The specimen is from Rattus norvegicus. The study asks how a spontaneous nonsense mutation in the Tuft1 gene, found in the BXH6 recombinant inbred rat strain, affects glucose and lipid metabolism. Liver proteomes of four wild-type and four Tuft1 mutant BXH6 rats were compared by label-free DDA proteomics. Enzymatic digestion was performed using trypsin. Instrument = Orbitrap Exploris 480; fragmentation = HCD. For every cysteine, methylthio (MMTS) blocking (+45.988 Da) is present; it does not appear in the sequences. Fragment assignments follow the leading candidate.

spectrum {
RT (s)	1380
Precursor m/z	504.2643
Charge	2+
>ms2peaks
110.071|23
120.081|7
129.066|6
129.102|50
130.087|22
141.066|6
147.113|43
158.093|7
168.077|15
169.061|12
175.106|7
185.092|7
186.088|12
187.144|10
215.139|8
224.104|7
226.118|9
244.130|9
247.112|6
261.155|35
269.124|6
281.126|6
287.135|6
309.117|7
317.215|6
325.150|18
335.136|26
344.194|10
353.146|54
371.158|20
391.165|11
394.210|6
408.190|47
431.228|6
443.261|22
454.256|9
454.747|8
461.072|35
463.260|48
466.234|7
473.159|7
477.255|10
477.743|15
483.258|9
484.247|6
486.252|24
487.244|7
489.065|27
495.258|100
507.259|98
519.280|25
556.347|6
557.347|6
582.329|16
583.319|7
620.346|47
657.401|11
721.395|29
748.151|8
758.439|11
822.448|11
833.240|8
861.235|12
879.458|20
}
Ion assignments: 147.113 = y1, 261.155 = y2, 408.190 = y3, 507.259 = y4, 620.346 = y5, 721.395 = y6, 822.448 = y7, 879.458 = y8, 186.088 = b2, 287.135 = b3, 129.102 = y1-H2O, 130.087 = y1-NH3, 244.130 = y2-NH3, 344.194 = y3-CH4SO, 391.165 = y3-NH3, 443.261 = y4-CH4SO, 556.347 = y5-CH4SO, 758.439 = y7-CH4SO, 431.228 = y8-H2O++, 168.077 = b2-H2O, 169.061 = b2-NH3, 269.124 = b3-H2O, 371.158 = b4-NH3, 483.258 = b5-H2O, 484.247 = b5-NH3, 582.329 = b6-H2O, 158.093 = a2, 495.258 = precursor-H2O++, 187.144 = int. TL-CO, 215.139 = int. TL, 247.112 = int. VM[+15.9949]
Ranked matches:
1. QGTTLVM[+15.9949]NK: confident, 99%
Precursor mass error: +2.3 ppm | Explained intensity: 60% | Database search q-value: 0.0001 | From protein: Glutathione synthetase (Gss, P46413) | Order taken from the database: none